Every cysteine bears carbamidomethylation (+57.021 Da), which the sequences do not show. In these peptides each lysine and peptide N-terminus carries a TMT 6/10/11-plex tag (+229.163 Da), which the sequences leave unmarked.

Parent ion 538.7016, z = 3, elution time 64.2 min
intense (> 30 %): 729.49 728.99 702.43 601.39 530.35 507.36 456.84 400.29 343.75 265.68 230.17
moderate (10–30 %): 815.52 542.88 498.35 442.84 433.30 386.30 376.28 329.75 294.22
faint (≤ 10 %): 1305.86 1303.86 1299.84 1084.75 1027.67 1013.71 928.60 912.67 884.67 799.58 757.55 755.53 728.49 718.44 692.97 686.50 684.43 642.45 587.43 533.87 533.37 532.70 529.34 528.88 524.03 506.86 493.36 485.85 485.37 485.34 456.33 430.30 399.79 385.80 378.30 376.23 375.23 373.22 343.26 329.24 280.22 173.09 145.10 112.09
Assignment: KVLITAPGK [confident]
Mods: only the fixed ones | Elemental formula: C67[13C]12H139N14[15N]3O17 | Explained intensity: 69% | Taxon: Synechococcus elongatus | Measured neutral mass: 1613.083 Da
Peak labels: 145.10 int. TA-CO, 173.09 int. TA, 230.17 intact tag, 265.68 y3 2+, 294.22 b1 2+, 343.75 b2 2+, 376.28 y1, 400.29 b3 2+, 433.30 y2, 456.84 b4 2+, 498.35 b5-H2O 2+, 507.36 b5 2+, 530.35 y3, 532.70 precursor-H2O 3+, 533.87 b6-H2O 2+, 542.88 b6 2+, 587.43 b1, 601.39 y4, 684.43 y5-H2O, 686.50 b2, 702.43 y5, 799.58 b3, 815.52 y6, 884.67 a4, 912.67 b4, 928.60 y7, 1013.71 b5, 1027.67 y8, 1084.75 b6

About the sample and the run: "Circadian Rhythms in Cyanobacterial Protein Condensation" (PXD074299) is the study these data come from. Taxon: Synechococcus elongatus PCC 7942 = FACHB-805. Conditions of this sample: strain: PCC 7942; time: dusk; extract: soluble supernatant fraction. The digesting enzyme was trypsin. Acquired on Orbitrap Fusion Lumos with HCD.